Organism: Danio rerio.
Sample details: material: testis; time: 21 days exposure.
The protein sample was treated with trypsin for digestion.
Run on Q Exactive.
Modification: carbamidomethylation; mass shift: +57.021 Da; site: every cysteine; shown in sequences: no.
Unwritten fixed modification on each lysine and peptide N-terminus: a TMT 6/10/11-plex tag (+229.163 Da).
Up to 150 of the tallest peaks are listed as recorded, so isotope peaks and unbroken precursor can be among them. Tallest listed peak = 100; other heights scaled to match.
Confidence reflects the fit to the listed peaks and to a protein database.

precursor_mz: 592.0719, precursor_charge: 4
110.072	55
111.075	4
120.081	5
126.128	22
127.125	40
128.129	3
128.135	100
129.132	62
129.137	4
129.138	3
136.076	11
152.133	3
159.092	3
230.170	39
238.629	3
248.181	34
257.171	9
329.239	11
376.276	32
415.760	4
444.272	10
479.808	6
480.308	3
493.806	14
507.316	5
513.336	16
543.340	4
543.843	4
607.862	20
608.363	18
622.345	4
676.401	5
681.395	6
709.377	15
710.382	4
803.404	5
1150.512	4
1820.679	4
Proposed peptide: KNEGVVEFASHSDMK
Confidence in the match: firm, 99%
Runners-up: none
Elemental formula: C95[13C]12H172N23[15N]3O31S
Calculated monoisotopic mass: 2364.2716 Da
Matched intensity: 80%
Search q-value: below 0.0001
Source protein: Serine/arginine-rich splicing factor 5 (srsf5a, Q6TGT9)
Position in protein: 149-163
Protein's organism: Danio rerio
Observed mass: 2364.258 Da
Annotation: 110.07 = H immonium | 111.08 = H immonium isotope | 120.08 = F immonium | 126.13 = tag reporter | 127.13 = tag reporter | 128.13 = tag reporter | 128.14 = tag reporter | 129.13 = tag reporter | 129.14 = tag reporter | 129.14 = tag reporter | 230.17 = tag ion | 376.28 = y1 | 415.76 = b3++ | 444.27 = b4++ | 493.81 = b5++ | 507.32 = y2 | 543.34 = b6++ | 543.84 = b6++ isotope | 607.86 = b7++ | 608.36 = b7++ isotope | 622.35 = y3 | 681.40 = b8++ | 709.38 = y4 | 710.38 = y4 isotope